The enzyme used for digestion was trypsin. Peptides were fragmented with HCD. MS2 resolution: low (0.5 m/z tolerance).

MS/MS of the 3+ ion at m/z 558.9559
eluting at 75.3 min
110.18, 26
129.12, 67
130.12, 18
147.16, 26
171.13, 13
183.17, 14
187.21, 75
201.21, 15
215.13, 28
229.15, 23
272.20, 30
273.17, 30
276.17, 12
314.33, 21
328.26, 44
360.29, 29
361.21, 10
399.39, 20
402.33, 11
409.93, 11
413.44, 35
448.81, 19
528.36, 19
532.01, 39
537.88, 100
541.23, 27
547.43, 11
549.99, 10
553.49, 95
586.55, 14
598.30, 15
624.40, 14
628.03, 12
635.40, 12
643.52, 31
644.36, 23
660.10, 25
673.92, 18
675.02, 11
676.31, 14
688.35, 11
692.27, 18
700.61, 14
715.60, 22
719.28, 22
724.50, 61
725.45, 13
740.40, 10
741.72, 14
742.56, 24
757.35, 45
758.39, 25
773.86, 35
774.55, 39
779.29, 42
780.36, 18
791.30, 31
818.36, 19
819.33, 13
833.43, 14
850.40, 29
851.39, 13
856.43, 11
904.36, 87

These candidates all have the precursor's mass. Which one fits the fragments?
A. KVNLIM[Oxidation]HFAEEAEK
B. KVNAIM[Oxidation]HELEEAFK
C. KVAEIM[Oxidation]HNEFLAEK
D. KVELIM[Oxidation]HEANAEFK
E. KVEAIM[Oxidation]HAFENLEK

E, namely KVEAIM[Oxidation]HAFENLEK. In terms of matched b and y ions, the counts are 8 for A, 6 for B, 10 for C, 4 for D and 15 for E.

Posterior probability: 0.99
Annotation:
- 110.18: immonium H
- 129.12: y1-H2O
- 147.16: y1
- 276.17: y2
- 413.44: b7 2+
- 448.81: b8 2+
- 541.23: b5
- 624.40: y10 2+
- 643.52: b11 2+
- 660.10: y11 2+
- 688.35: b6
- 700.61: b12 2+
- 724.50: y12 2+
- 773.86: y13 2+
- 779.29: y6
- 780.36: y6 isotope
- 850.40: y7
- 851.39: y7 isotope